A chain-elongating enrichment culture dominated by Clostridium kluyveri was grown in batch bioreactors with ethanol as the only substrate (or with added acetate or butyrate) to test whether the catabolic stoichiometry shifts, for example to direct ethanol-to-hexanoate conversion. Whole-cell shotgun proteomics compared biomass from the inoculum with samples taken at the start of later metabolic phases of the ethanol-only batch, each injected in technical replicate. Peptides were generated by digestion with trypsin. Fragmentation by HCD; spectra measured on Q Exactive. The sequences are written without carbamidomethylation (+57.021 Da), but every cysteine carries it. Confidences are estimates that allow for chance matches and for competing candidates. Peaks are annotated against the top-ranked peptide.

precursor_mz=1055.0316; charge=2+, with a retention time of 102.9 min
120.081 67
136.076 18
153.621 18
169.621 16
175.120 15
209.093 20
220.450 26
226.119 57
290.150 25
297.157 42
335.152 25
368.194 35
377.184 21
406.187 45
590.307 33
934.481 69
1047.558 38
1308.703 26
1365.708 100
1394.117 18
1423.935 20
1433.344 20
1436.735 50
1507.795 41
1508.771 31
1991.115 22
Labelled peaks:
  175.120 y1 +R
  335.152 y2 +C
  406.187 y3 +A
  590.307 y5 +AI
  934.481 y9
  1047.558 y10 +I
  1365.708 y14
  1436.735 y15 +A
  1507.795 y16 +A
  290.150 b3 +AAF
  377.184 b4 +S
  226.119 internal-PQ
  297.157 internal-PQA
  368.194 internal-PQAA
  120.081 imm(F)
Match: AAFSPQAAGGGFIGSTVAIACR (99%)
PTMs: only the fixed ones
Explained intensity: 74%
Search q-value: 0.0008